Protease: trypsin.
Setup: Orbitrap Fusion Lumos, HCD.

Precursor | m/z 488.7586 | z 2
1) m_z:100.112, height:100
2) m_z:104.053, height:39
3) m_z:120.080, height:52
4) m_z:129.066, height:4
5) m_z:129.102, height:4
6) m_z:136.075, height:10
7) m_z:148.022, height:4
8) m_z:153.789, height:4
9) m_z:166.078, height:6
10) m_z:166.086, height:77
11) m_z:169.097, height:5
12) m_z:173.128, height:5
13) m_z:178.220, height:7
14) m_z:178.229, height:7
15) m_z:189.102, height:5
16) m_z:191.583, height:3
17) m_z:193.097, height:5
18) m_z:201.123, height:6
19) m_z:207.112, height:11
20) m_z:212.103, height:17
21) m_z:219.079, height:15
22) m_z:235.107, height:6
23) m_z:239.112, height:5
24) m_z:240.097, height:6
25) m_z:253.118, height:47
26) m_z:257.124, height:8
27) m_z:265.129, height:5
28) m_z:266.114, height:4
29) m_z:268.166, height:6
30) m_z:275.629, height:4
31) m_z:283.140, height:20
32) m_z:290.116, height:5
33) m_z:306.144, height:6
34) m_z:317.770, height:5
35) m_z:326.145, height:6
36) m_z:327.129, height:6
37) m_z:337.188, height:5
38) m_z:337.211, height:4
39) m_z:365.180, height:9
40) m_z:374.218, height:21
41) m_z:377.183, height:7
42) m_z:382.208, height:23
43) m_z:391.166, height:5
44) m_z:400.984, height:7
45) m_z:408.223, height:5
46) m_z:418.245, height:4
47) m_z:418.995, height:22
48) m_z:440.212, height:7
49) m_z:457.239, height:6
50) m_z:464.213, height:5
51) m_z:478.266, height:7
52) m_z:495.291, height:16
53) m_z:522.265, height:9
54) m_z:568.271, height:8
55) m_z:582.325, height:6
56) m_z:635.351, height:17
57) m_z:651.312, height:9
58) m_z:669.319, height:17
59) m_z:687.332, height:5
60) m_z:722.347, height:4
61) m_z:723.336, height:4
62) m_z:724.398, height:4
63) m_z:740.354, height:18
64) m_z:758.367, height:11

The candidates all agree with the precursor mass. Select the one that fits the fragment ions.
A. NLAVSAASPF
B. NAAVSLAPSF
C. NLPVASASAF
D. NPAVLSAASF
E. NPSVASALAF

It's D: NPAVLSAASF.

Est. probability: 0.99
Peaks accounted for: 120.080 = immonium F, 166.086 = y1, 169.097 = int. PA, 173.128 = int. LS-CO, 201.123 = int. LS, 212.103 = b2, 235.107 = y2-H2O, 253.118 = y2, 265.129 = b3-H2O, 266.114 = b3-NH3, 268.166 = int. PAV, 283.140 = b3, 306.144 = y3-H2O, 365.180 = b4-NH3, 377.183 = y4-H2O, 382.208 = b4, 464.213 = y5-H2O, 478.266 = b5-NH3, 495.291 = b5, 582.325 = b6, 635.351 = b7-H2O, 724.398 = b8